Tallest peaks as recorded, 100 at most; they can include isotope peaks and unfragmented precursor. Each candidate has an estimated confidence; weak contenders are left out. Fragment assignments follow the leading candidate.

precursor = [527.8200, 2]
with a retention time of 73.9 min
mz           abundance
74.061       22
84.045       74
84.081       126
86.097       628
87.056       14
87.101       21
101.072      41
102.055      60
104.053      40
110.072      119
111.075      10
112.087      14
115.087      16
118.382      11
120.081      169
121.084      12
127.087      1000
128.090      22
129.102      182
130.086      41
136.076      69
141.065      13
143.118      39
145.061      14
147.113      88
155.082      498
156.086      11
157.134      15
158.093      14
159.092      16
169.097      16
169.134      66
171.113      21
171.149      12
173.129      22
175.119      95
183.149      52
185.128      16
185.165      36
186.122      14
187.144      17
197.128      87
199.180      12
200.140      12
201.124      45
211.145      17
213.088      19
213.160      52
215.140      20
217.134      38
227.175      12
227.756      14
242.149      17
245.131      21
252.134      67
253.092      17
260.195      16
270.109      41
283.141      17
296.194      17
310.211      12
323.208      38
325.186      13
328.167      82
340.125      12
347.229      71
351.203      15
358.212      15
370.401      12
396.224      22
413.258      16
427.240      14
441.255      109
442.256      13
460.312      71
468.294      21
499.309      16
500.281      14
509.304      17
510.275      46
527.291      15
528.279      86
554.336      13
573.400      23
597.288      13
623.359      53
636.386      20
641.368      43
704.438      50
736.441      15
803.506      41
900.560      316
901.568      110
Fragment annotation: 84.081: imm. K-NH3 | 86.097: imm. L/I | 87.101: imm. L/I M+1 | 104.053: imm. M | 127.087: a2+ | 128.090: a2+ M+1 | 129.102: y1-H2O+ | 130.086: y1-NH3+ | 147.113: y1+ | 155.082: b2+ | 156.086: b2+ M+1 | 169.134: int PV-CO | 173.129: int IS-CO | 197.128: int PV | 199.180: int LI-CO | 201.124: int IS | 227.175: int LI | 245.131: int ML | 252.134: b3+ | 260.195: y2+ | 323.208: a4+ | 328.167: int PVM | 347.229: y3+ | 351.203: b4+ | 441.255: int PVML | 442.256: int PVML M+1 | 460.312: y4+ | 499.309: y9++ | 554.336: int PVMLI | 573.400: y5+ | 641.368: int PVMLIS | 704.438: y6+ | 803.506: y7+ | 900.560: y8+ | 901.568: y8+ M+1
Peptide call: GPPVMLISLK (99%)
Modifications: none
Chemical formula: C49H87N11O12S
Monoisotopic mass: 1053.6256 Da
Backbone bonds with an ion: 9 of 9
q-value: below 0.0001
Protein match: SNF2/helicase domain protein (MXAN_2258, Q1DA44)
Taxon: Myxococcus xanthus
Measured neutral mass: 1053.625 Da
Order not fixed by the main ion series: none

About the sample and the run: Taxon: Myxococcus xanthus DK 1622. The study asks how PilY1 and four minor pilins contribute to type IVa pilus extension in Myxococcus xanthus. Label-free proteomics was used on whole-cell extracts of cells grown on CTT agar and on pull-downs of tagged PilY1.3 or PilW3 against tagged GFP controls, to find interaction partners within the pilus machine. The sample: strain: DK1622 derivative. enzyme=trypsin. Acquisition was done on Q Exactive.